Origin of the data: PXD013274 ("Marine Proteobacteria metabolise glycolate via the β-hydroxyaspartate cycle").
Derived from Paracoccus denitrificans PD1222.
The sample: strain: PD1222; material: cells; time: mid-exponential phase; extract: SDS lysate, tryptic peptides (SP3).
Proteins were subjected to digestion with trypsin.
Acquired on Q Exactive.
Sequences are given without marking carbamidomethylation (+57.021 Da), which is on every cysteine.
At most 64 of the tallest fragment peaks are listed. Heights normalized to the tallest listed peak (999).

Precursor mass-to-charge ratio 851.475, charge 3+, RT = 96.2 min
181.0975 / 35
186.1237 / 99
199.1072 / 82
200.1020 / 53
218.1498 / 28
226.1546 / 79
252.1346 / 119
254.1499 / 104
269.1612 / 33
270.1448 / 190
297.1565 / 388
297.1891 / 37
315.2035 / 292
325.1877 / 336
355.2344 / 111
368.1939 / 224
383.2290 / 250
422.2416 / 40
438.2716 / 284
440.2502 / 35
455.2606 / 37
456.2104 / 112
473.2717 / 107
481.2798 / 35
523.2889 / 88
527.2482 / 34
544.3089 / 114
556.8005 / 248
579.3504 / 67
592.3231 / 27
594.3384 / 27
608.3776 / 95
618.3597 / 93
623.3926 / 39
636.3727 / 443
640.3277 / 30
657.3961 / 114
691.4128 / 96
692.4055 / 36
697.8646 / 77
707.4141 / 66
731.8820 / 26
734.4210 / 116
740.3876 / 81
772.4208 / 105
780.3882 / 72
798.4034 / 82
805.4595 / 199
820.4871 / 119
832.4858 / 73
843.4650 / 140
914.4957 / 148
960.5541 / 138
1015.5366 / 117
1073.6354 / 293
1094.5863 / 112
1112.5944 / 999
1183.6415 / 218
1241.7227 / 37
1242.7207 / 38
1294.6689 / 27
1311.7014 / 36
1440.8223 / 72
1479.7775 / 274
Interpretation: GPVPTAIPVQLPAQAPTAADIAGTPAK (99%)
Molecular formula: C115H190N30O35
Share of listed intensity explained: 83%
Cleavages seen: 18 of 26
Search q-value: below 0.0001
Protein: Excalibur calcium-binding domain-containing protein (Pden_0577, A1AZJ5)
Location: 49-75
Taxon: Paracoccus denitrificans
Neutral mass: 2551.403 Da
Stretches of unproven order: G1-V3, P4-A6, P8-V9, P12-A13, G23-T24, A26-K27
Annotated peaks: 1112.5944 (y12); 636.3727 (b7); 297.1565 (internal PAQ); 325.1877 (internal PVQ); 1073.6354 (b11); 315.2035 (y3); 438.2716 (internal IPVQ); 1479.7775 (y16); 383.2290 (internal PTAI); 556.8005 (y12++); 368.1939 (internal PAQA); 1183.6415 (y13); 270.1448 (internal PTA); 914.4957 (y10); 843.4650 (y9); 960.5541 (b10); 252.1346 (internal PTA-H2O); 1015.5366 (y11); 657.3961 (y7); 544.3089 (y6); 456.2104 (internal PTAAD); 1094.5863 (y12-H2O); 473.2717 (y5); 772.4208 (y8); 254.1499 (b3); 608.3776 (a7); 618.3597 (b7-H2O); 523.2889 (b6); 199.1072 (internal PT); 740.3876 (y16++); 226.1546 (a3); 832.4858 (b9); 1440.8223 (b15); 579.3504 (internal PVPTAI); 200.1020 (internal AQ); 1242.7207 (b13 isotope); 455.2606 (y5-H2O); 1241.7227 (b13); 1311.7014 (y14); 181.0975 (internal PT-H2O); 218.1498 (y2); 592.3231 (y13++); 1294.6689 (y14-NH3); 731.8820 (y16-NH3++)